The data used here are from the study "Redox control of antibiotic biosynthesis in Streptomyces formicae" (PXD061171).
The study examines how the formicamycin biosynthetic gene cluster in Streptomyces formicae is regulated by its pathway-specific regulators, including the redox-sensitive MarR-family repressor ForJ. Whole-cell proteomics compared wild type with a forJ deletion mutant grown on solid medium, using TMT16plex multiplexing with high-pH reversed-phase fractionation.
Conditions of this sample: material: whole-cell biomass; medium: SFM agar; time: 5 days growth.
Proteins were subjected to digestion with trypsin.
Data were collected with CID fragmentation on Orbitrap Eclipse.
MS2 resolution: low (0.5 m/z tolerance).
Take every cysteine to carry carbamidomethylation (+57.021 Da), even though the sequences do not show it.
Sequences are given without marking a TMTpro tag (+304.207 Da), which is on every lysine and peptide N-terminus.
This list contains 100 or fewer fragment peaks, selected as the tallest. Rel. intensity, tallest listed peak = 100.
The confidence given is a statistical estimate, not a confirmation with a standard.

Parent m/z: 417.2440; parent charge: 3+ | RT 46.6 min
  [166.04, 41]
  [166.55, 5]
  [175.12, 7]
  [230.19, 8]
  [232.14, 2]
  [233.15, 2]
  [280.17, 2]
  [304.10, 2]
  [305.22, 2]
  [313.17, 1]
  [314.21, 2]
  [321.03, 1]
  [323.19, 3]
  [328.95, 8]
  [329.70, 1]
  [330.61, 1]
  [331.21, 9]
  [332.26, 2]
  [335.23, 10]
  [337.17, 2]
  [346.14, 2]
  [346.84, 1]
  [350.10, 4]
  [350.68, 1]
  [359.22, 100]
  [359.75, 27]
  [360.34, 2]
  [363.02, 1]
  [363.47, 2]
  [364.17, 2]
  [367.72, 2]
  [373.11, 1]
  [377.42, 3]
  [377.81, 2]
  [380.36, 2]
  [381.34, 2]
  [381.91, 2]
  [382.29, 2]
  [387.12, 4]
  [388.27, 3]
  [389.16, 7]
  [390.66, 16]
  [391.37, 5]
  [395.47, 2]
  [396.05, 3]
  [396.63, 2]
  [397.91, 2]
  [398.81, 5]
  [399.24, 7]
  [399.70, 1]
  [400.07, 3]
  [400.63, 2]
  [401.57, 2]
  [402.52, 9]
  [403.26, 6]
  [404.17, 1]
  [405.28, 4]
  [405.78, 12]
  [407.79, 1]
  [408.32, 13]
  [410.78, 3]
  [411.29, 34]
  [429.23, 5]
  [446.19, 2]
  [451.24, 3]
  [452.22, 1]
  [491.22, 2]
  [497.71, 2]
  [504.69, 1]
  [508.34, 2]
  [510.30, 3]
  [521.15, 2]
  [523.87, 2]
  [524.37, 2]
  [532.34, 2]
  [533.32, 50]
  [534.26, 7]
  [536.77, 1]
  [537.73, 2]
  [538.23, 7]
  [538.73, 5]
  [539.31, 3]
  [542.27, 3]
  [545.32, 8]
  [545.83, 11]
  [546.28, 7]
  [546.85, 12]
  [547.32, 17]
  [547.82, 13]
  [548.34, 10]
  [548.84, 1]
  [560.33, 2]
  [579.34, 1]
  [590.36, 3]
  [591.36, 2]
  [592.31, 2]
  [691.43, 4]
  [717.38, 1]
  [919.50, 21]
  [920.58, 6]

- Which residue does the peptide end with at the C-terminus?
  Arginine (R)

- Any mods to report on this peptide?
  None.

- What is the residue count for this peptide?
  8 amino acid residues.

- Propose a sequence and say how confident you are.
  #1 LDGTIDRR - confident

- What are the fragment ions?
  y1 = 175.12 | y2 = 331.21 | y2²⁺ = 166.04 | y3 = 446.19 | y6²⁺ = 359.22 | b2 = 533.32 | b3 = 590.36 | b4 = 691.43 | b5²⁺ = 402.52 | b6 = 919.50 | y3-NH3 = 429.23 | precursor-H2O³⁺ = 411.29 | b2 13C = 534.26 | b6 13C = 920.58

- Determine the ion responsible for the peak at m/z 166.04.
  The signal at m/z 166.04 is annotated y2²⁺: the last 2 residues (RR), charge 2+.